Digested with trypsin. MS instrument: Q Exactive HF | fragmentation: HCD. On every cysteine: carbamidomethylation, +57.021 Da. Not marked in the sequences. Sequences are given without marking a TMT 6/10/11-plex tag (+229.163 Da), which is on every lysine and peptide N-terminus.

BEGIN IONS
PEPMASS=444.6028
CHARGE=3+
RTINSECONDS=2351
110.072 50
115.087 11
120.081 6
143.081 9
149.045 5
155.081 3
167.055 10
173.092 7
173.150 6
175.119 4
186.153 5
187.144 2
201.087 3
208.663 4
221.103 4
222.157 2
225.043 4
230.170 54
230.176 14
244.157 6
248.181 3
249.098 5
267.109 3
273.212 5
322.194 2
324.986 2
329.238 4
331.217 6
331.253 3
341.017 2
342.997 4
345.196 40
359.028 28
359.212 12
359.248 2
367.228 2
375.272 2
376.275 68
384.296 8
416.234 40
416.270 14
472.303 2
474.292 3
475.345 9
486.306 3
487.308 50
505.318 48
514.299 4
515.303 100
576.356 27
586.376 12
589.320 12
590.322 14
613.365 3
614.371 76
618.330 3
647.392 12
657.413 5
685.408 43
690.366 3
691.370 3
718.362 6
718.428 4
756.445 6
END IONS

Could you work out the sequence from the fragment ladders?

With m/z 444.6028 and charge 3+, the precursor has a neutral mass of 1330.787 Da.

y series, read from the C-terminus, starting from water plus a proton (19.018):
y1 376.275: +357.257 = K(+229.16)
y2 505.318: +129.043 = E
y3 576.356: +71.038 = A
y4 647.392: +71.036 = A
y5 718.428: +71.036 = A
Gap from the last y ion to MH+: 613.37 = residues left unassigned

b ions in order from the N-terminus, measured from a proton (1.007):
b1 359.212: +358.205 = E with the terminal +229.16
b2 416.234: +57.022 = G
b3 515.303: +99.069 = V
b4 614.371: +99.068 = V
b5 685.408: +71.037 = A
b6 756.445: +71.037 = A
Spacing between the final b ion and MH+ minus water: 557.34 = residues left unassigned

Record: peptide EGVVAAAEK, matched; mass 1330.786 Da, calculated.

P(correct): 0.99
What each peak is: {"376.275": "y1", "505.318": "y2", "576.356": "y3", "647.392": "y4", "718.428": "y5", "359.212": "b1", "416.234": "b2", "515.303": "b3", "614.371": "b4", "685.408": "b5", "756.445": "b6", "359.248": "y1-NH3", "244.157": "y2-H2O++", "331.217": "a1", "487.308": "a3", "586.376": "a4", "657.413": "a5", "115.087": "int. AA-CO", "143.081": "int. AA", "173.092": "int. AE-CO", "201.087": "int. AE", "230.170": "tag ion"}